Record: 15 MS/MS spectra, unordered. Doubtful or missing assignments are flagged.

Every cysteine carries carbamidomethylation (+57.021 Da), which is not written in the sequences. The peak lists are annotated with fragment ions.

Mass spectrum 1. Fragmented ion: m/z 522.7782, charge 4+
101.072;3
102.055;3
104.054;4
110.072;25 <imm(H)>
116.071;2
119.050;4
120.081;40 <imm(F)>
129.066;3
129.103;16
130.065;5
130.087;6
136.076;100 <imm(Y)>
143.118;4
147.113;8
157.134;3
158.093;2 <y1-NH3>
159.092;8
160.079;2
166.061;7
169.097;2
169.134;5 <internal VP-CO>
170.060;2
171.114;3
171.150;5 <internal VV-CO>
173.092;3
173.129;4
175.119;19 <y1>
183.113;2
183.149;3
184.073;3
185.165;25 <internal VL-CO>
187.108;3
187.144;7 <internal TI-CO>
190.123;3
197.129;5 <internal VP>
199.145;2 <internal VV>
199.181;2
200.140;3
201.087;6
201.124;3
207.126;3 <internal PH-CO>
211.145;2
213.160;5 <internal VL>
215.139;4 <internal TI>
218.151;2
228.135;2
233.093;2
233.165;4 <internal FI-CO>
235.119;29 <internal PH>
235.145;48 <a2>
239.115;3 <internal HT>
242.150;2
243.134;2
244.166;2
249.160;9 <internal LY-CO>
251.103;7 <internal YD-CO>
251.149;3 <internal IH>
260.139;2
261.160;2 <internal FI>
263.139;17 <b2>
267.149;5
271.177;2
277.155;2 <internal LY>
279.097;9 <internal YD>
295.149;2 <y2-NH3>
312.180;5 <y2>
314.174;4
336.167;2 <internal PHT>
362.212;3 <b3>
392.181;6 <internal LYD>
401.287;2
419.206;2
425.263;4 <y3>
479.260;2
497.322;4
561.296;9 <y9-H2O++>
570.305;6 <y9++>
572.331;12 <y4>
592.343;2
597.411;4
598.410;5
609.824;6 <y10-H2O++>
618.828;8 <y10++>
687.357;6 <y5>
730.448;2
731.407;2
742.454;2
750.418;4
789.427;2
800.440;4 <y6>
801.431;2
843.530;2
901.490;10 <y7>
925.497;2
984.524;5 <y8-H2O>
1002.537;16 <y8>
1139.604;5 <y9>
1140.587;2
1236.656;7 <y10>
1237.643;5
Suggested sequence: YVVLYDVPHTTIDFIHR
Assignment confidence: 0.99
Protein match: ATP-dependent RNA helicase mrh4, mitochondrial (drh-15, Q7SBR1)

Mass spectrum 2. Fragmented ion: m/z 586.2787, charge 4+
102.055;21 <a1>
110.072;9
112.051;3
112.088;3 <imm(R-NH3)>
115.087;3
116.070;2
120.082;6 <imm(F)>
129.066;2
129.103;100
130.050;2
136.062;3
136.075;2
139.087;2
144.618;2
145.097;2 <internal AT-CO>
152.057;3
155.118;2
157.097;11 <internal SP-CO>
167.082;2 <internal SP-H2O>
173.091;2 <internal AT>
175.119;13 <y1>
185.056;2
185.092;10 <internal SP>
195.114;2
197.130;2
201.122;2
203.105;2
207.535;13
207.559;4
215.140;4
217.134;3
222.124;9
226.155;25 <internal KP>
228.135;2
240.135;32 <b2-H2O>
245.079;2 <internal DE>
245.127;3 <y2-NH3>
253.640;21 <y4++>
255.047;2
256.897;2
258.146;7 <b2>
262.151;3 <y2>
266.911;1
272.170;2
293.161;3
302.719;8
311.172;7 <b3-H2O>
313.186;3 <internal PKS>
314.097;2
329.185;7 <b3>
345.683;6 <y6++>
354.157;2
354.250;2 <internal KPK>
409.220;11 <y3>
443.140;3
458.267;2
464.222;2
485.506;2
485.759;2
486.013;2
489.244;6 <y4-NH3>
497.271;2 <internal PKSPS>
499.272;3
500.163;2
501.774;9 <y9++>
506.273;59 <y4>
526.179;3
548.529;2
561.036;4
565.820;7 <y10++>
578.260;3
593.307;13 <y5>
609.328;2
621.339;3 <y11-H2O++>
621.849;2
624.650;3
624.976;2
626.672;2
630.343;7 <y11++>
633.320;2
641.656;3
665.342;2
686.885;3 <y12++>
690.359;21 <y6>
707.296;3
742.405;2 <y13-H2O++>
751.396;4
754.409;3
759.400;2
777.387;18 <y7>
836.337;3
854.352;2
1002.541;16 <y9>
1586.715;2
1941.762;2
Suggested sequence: EKATS(+79.97)DEEIEKPKSPSPFSR
Assignment confidence: 0.70
Other candidates: EKAT(+79.97)SDEEIEKPKSPSPFSR (0.25)
These differ only in where the modification sits.
Protein match: PH domain-containing protein (NCU00935, Q7SFB2)

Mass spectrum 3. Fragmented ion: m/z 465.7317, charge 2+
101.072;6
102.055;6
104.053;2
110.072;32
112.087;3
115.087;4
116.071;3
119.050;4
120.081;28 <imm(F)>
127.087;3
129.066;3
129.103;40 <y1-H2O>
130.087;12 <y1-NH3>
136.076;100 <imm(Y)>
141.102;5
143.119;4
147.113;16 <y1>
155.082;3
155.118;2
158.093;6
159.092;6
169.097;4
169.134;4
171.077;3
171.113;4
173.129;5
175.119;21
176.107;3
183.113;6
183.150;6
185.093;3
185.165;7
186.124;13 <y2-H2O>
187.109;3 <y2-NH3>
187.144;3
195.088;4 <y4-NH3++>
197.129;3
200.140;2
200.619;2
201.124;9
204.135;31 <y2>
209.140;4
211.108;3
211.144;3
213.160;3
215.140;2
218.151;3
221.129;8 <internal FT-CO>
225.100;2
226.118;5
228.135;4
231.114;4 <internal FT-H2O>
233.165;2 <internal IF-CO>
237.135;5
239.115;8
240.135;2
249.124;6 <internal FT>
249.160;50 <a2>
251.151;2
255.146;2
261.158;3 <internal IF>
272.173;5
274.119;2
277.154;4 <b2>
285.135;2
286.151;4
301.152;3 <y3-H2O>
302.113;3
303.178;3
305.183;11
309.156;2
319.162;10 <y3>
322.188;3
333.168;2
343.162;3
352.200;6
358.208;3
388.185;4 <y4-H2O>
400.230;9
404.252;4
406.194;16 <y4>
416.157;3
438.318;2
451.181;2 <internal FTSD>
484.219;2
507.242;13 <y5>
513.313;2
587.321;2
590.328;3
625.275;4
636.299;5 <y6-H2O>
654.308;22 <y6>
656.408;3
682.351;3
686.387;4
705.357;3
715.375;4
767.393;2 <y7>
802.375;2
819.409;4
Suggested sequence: YIFTSDGK
Assignment confidence: 0.99
Protein match: Nitrite reductase [NAD(P)H] (nit-6, P38681)

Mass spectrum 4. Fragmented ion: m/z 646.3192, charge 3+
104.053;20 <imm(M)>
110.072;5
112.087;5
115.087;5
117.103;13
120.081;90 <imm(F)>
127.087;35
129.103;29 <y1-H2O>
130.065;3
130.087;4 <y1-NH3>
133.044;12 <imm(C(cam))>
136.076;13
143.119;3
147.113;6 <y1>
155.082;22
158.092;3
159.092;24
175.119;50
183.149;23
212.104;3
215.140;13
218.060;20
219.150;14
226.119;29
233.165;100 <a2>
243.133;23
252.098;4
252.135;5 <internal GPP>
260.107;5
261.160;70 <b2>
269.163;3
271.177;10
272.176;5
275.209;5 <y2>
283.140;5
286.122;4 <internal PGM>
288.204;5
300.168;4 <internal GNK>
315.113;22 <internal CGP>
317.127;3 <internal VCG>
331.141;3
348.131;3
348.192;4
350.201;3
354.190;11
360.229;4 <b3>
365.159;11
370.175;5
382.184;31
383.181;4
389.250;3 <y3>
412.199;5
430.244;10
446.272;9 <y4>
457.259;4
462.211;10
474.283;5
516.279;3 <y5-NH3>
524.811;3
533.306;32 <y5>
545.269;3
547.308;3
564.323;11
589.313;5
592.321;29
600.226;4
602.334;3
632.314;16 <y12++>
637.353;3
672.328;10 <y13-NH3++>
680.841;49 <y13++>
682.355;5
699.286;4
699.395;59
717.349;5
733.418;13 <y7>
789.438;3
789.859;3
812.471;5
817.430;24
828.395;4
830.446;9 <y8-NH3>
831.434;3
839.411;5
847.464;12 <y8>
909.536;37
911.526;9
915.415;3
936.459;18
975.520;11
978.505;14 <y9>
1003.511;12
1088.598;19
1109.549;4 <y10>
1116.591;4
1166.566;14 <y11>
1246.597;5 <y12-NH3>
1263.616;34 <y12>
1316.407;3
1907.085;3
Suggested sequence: IFVCGPPGMMNSISGNKK
Assignment confidence: 0.99
Protein match: NADH-cytochrome b5 reductase 2 (mcr-1, Q7SFY2)

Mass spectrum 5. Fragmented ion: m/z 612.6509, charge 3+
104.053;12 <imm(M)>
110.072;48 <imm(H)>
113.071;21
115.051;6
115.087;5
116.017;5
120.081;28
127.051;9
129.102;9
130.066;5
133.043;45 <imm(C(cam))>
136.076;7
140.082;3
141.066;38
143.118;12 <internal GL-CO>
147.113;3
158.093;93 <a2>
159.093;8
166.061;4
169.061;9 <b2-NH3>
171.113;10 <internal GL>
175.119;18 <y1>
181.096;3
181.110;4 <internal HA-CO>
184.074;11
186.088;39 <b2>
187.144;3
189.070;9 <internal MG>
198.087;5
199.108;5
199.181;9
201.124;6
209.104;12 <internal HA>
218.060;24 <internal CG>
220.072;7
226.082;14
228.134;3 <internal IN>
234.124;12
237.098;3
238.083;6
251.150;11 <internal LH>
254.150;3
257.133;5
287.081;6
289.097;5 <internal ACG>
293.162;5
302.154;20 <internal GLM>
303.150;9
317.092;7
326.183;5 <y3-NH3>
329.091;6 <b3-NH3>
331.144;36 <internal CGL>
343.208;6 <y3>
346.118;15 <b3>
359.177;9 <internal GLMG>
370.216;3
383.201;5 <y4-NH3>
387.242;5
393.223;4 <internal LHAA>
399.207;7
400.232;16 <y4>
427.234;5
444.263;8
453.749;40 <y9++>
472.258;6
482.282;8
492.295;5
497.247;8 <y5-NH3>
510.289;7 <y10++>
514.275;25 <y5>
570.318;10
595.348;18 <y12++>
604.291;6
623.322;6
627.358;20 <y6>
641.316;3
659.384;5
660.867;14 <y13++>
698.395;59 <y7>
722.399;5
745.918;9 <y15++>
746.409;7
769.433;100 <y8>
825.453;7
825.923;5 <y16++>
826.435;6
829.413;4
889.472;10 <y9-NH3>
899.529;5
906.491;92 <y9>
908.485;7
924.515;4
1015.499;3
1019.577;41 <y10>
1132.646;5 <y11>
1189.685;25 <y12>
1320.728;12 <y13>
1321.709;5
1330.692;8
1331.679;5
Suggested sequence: NACGLMGLLHAAINGPAR
Assignment confidence: 0.99
Protein match: Ubiquitin carboxyl-terminal hydrolase (NCU06372, V5IMH7)

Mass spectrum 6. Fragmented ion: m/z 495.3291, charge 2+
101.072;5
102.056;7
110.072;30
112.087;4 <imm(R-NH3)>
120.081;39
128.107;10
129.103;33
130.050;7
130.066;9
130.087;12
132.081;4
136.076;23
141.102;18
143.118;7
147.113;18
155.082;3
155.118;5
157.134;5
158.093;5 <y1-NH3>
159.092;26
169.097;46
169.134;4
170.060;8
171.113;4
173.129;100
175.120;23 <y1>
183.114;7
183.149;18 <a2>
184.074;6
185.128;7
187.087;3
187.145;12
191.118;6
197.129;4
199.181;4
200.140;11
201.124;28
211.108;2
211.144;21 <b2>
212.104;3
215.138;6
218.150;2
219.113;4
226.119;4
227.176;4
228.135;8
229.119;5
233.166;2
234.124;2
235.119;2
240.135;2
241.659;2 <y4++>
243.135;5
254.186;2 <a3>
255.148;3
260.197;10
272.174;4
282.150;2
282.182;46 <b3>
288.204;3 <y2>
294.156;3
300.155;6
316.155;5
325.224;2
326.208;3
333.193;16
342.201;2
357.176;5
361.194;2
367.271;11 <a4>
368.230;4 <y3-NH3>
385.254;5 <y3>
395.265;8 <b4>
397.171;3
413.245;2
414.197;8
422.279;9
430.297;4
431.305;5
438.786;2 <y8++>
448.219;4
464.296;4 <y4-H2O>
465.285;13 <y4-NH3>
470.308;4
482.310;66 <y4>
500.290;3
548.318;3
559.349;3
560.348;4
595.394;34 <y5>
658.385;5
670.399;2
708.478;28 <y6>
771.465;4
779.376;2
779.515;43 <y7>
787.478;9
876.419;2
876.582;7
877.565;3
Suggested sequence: LPAILPPLR
Assignment confidence: 0.99
Protein match: Peptidase C15, pyroglutamyl peptidase I-like protein (NCU07453, Q7SF02)

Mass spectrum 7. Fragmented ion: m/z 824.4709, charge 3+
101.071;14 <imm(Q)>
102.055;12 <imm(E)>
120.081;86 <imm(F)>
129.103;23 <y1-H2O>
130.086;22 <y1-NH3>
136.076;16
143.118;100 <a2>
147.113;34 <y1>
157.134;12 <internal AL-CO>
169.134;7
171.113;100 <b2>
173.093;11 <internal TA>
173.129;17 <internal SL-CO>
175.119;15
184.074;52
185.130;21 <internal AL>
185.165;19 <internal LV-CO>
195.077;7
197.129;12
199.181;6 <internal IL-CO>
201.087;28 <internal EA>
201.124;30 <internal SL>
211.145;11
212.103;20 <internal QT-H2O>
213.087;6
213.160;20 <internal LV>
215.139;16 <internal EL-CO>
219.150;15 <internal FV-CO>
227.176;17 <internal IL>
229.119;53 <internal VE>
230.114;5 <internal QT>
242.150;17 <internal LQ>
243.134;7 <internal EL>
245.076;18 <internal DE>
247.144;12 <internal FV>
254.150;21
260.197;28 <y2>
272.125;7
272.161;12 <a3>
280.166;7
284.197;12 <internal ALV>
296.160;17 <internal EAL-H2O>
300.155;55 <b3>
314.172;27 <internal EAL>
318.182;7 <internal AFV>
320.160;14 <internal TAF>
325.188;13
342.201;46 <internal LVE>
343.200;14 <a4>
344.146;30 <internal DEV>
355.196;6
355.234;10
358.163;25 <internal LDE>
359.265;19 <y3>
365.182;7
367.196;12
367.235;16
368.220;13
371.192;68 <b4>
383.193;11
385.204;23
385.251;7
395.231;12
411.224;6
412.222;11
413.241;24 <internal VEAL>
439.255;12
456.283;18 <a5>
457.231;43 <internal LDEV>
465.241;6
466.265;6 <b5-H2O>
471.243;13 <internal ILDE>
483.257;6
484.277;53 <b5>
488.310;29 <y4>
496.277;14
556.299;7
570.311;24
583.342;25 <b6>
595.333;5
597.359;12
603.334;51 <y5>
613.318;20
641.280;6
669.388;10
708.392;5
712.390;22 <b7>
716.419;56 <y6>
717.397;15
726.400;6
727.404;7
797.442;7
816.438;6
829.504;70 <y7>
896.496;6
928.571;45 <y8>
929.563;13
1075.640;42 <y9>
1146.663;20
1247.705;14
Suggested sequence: AVEALVELASLQTAFVILDEVIK
Assignment confidence: 0.99
Protein match: V-type proton ATPase subunit D (vma-8, O59941)

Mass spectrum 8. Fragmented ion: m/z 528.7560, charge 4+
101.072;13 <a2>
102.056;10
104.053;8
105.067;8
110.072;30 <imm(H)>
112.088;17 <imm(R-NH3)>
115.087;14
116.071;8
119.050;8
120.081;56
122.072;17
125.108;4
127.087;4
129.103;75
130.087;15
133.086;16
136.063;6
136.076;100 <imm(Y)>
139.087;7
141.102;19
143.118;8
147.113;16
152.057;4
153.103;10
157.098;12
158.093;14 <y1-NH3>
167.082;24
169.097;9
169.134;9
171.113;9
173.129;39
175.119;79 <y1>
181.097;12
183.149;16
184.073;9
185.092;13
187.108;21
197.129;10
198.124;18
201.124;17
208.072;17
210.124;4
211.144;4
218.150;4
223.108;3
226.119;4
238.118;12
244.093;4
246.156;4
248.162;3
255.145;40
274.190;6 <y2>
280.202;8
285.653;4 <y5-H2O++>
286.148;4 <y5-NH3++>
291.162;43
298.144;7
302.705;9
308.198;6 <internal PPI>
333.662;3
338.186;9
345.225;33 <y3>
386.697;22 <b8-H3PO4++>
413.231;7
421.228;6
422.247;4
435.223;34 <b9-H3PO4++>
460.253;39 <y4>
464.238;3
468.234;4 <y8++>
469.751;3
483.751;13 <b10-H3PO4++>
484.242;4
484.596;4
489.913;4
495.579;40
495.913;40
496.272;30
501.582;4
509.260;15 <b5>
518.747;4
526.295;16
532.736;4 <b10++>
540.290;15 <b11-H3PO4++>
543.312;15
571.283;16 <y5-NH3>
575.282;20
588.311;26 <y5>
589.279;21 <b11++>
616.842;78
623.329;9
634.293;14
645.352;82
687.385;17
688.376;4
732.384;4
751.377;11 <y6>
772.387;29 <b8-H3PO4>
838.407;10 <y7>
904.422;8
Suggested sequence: AGSHRPPS(+79.97)PPIPSYQDAVR
Assignment confidence: 0.98
Protein match: Protein ssh4 (ssh4, Q96UB6)

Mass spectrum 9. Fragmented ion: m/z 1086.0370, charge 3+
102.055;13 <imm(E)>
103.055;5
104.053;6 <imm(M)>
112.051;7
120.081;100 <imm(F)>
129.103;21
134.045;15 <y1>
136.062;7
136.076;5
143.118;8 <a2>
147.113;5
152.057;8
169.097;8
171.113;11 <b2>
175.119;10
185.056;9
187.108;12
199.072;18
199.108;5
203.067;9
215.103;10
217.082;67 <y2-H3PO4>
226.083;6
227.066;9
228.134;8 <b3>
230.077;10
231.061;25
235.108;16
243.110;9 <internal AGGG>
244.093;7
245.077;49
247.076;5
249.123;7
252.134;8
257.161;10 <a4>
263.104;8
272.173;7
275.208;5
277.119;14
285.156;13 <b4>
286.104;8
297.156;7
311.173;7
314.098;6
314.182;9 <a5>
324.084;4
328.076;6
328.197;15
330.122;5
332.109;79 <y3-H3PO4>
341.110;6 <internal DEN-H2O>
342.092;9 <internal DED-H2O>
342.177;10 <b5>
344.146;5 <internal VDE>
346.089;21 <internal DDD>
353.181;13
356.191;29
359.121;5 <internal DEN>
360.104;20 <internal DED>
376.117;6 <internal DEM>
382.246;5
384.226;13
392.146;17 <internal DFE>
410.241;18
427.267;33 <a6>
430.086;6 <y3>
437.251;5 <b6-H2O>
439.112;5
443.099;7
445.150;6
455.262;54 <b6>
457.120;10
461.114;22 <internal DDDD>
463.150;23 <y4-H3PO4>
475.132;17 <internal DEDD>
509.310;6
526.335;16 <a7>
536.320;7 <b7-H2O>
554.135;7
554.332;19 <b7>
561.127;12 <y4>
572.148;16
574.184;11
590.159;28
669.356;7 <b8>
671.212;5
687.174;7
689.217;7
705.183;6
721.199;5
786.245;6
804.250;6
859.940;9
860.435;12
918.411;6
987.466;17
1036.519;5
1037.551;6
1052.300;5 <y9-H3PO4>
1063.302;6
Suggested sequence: VAGGGLVDEDDDDENDFEDVDDDDEMDT(+79.97)D
Assignment confidence: 0.90
Protein match: Ribosome biogenesis protein RLP24 (NCU05235, Q7S8U9)

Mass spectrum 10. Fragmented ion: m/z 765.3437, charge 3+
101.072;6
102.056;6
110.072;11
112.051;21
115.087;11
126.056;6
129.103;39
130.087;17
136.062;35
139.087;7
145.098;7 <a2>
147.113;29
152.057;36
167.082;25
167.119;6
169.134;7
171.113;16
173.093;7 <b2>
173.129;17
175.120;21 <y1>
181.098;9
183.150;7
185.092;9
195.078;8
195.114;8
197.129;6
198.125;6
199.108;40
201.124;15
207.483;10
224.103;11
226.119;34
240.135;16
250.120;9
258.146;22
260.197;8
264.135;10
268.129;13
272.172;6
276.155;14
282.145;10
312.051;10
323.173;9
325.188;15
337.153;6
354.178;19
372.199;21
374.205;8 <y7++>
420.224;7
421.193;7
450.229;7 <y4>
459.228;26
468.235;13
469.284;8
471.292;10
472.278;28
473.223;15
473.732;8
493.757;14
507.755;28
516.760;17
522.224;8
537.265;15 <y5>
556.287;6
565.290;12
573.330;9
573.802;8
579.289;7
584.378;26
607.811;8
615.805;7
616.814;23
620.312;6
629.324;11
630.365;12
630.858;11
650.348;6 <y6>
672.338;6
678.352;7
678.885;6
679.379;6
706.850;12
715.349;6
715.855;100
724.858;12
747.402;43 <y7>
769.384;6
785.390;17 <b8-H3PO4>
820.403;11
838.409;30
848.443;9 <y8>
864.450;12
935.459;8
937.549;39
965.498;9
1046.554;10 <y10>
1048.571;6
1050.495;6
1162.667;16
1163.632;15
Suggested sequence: ATNTGRTT(+79.97)PST(+79.97)PTTPLSSTSR
Assignment confidence: 0.45
Other candidates: ATNT(+79.97)GRTTPST(+79.97)PTTPLSSTSR (0.10); ATNTGRT(+79.97)TPST(+79.97)PTTPLSSTSR (0.10); ATNTGRTT(+79.97)PS(+79.97)TPTTPLSSTSR (0.10); anything else (0.25)
These differ only in where the modification sits.

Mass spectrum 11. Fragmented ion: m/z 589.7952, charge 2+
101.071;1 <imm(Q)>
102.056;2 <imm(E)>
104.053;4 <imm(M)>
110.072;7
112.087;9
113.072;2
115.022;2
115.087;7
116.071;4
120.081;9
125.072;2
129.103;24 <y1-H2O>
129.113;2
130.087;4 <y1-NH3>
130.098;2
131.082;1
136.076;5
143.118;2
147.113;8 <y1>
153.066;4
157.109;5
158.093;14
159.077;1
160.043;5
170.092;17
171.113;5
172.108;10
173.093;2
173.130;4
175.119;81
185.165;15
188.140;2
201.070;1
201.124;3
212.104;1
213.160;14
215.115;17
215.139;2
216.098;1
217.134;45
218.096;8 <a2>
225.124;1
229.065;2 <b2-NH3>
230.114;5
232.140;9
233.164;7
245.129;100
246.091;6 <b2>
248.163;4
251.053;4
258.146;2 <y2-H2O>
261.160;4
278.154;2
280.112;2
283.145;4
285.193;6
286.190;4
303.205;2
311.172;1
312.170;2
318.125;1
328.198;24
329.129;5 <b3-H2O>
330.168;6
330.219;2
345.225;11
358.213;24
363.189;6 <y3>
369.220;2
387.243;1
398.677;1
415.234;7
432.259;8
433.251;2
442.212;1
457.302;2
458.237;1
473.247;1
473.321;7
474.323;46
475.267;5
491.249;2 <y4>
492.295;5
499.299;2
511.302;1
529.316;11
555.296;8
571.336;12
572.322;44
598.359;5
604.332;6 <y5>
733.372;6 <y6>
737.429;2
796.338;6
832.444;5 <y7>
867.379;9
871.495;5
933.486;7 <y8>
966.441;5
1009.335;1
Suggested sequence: NMTVEIQSEK
Assignment confidence: 0.90
Protein match: Large ribosomal subunit protein uL24m (mrpl40, Q7RXU7)

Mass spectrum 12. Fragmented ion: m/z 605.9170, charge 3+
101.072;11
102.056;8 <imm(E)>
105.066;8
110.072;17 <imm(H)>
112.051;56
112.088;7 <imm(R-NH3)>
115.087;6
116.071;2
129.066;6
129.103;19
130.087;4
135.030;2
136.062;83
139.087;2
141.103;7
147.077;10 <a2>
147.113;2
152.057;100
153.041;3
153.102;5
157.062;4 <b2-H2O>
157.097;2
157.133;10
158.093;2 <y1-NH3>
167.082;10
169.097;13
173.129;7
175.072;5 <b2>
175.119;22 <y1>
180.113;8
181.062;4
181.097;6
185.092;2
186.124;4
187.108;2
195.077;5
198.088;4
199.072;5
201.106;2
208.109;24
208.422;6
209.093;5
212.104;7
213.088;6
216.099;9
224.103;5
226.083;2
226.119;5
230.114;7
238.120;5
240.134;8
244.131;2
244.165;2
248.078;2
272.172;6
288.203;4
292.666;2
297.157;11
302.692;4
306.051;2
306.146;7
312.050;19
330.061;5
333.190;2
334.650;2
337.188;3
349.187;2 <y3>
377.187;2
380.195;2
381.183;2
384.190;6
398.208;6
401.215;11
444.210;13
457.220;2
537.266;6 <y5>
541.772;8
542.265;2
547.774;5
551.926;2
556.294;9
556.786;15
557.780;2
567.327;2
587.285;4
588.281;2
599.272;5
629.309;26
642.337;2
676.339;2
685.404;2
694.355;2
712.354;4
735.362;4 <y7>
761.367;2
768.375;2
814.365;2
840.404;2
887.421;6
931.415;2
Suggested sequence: SSSGEDHLTS(+79.97)PTTSSSR
Assignment confidence: 0.60
Other candidates: SSSGEDHLT(+79.97)SPTTSSSR (0.20); anything else (0.20)
These differ only in where the modification sits.
Protein match: Uncharacterized protein (NCU00654, Q7SHZ8)

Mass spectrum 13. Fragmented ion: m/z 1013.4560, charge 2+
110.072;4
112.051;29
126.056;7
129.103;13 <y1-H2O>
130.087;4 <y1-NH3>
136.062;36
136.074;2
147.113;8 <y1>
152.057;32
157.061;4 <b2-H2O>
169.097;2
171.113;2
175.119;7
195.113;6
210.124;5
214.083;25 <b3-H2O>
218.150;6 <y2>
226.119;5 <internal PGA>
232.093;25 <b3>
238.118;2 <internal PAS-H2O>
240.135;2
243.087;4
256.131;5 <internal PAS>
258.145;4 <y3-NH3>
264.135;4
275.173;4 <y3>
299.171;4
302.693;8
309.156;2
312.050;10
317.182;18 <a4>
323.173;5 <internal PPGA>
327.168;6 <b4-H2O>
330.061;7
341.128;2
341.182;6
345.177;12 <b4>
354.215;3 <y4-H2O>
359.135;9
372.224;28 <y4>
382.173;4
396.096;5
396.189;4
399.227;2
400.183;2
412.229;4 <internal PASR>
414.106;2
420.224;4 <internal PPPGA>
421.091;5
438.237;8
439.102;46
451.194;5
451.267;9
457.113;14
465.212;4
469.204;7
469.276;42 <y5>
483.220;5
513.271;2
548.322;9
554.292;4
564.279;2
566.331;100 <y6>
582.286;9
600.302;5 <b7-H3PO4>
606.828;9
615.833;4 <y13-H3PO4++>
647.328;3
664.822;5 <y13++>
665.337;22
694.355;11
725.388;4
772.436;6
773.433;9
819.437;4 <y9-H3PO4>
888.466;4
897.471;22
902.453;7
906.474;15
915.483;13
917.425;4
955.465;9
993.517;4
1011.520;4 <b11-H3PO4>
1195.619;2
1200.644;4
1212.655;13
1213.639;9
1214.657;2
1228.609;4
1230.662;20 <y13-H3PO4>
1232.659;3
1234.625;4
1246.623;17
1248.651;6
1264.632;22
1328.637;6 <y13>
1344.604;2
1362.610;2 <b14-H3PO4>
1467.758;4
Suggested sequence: SSGLSS(+79.97)VPASRPSS(+79.97)PPPGAK
Assignment confidence: 0.50
Other candidates: SSGLS(+79.97)SVPASRPSS(+79.97)PPPGAK (0.40)
These differ only in where the modification sits.
Protein match: Nitrogen catabolic enzyme regulatory protein (nit-2, P19212)

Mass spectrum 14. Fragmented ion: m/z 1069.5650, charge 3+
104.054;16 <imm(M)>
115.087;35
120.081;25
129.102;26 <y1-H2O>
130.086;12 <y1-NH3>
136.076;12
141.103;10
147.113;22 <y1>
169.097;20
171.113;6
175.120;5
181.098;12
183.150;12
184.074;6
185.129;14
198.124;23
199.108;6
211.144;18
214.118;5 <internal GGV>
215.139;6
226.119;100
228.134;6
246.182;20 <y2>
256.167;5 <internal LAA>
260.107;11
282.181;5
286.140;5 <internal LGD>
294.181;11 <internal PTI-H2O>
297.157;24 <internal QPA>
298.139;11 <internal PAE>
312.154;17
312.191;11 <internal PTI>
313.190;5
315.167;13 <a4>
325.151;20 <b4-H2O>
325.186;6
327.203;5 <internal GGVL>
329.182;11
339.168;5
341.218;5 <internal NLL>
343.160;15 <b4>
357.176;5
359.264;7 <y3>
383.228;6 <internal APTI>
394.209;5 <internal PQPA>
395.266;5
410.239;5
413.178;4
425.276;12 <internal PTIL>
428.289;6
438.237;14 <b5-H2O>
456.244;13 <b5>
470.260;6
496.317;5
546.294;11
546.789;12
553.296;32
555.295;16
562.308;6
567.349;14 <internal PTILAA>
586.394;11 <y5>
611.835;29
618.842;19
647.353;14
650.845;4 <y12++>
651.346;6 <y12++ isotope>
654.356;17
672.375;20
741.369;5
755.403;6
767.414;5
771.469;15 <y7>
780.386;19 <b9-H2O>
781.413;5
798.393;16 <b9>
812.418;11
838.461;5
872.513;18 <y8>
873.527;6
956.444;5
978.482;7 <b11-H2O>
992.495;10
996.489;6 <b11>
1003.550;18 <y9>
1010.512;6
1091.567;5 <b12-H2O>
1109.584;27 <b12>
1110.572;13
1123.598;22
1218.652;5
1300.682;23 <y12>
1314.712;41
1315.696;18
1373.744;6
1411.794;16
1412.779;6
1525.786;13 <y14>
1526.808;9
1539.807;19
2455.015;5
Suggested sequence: EGGVLGDVAPTILAAM(+15.99)GLPQPAEMTGQNLLVK
Assignment confidence: 0.90
Protein match: 2,3-bisphosphoglycerate-independent phosphoglycerate mutase (emp-6, Q7S5B2)

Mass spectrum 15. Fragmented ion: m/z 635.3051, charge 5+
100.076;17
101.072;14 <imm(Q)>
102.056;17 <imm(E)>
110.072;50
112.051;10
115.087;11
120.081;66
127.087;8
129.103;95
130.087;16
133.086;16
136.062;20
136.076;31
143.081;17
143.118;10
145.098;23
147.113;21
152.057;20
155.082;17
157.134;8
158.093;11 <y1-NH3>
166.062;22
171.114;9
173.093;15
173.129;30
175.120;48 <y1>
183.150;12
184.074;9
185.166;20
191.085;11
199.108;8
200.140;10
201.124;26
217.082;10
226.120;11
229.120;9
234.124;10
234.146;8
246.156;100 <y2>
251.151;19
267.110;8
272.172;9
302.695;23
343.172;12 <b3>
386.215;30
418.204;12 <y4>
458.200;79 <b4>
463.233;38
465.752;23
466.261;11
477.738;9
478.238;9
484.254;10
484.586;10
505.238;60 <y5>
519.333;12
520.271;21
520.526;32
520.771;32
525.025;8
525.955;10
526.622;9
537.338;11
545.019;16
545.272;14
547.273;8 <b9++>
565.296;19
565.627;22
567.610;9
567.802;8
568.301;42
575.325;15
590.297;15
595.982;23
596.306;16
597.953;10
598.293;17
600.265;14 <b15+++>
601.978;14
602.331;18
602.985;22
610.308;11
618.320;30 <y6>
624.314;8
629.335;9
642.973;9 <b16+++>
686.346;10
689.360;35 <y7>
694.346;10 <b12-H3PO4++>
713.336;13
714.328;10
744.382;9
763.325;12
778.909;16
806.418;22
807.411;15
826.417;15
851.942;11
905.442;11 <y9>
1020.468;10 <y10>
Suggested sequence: DARDPERPRPQS(+79.97)PTDKILDSEALSGDAR
Assignment confidence: 0.98
Protein match: Uncharacterized protein (NCU09017, Q7S0R6)

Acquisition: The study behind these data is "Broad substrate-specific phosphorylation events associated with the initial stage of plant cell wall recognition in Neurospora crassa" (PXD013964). Taxon: Neurospora crassa. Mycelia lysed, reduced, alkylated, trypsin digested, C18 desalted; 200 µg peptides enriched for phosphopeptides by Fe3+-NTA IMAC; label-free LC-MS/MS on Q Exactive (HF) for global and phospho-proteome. The proteins underwent trypsin digestion.